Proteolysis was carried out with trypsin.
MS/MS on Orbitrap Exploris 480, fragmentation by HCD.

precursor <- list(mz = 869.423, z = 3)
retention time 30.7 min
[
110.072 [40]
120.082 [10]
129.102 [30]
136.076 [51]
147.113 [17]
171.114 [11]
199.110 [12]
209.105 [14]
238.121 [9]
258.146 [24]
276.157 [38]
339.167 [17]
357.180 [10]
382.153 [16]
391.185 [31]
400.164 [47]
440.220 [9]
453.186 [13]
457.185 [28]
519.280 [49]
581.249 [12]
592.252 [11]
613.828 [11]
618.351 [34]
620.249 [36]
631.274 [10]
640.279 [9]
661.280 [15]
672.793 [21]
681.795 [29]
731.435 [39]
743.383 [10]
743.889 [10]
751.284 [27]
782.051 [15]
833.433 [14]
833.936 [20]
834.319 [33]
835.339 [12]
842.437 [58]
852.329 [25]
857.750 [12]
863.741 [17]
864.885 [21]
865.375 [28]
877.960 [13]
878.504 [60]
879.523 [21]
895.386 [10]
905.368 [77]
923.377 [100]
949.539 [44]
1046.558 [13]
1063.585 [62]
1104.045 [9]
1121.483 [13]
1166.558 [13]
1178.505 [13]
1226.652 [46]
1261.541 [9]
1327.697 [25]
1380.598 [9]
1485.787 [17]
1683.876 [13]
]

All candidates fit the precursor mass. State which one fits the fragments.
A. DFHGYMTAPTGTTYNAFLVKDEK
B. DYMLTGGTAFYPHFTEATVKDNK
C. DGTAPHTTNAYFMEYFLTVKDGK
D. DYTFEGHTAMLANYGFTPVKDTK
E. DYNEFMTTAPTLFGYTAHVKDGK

DFHGYMTAPTGTTYNAFLVKDEK, listed as A. b and y ions matched in the spectrum: 27 for A, 1 for B, 2 for C, 1 for D and 1 for E.

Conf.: confident
Fragment ions:
* 110.072 = imm(H)
* 120.082 = imm(F)
* 129.102 = y1-H2O
* 136.076 = imm(Y)
* 147.113 = y1
* 171.114 = internal PT-CO
* 199.110 = internal PT
* 258.146 = y2-H2O
* 276.157 = y2
* 357.180 = internal PTGT
* 382.153 = b3-H2O
* 391.185 = y3
* 400.164 = b3
* 453.186 = b8-H2O++
* 457.185 = b4
* 519.280 = y4
* 592.252 = a5
* 613.828 = y10++
* 618.351 = y5
* 620.249 = b5
* 631.274 = b12-H2O++
* 640.279 = b12++
* 681.795 = b13-H2O++
* 731.435 = y6
* 743.383 = y13++
* 743.889 = y13++ isotope
* 751.284 = b6
* 782.051 = y21+++
* 833.433 = y15-H2O++
* 833.936 = y15-H2O++ isotope
* 834.319 = b7-H2O
* 842.437 = y15++
* 863.741 = precursor-NH3+++
* 864.885 = b16++
* 877.960 = y16++
* 878.504 = y7
* 895.386 = a8
* 905.368 = b8-H2O
* 923.377 = b8
* 949.539 = y8
* 1046.558 = y9-NH3
* 1063.585 = y9
* 1104.045 = y20++
* 1121.483 = b10
* 1178.505 = b11
* 1226.652 = y10
* 1261.541 = b12-H2O
* 1327.697 = y11
* 1380.598 = b13
* 1683.876 = y15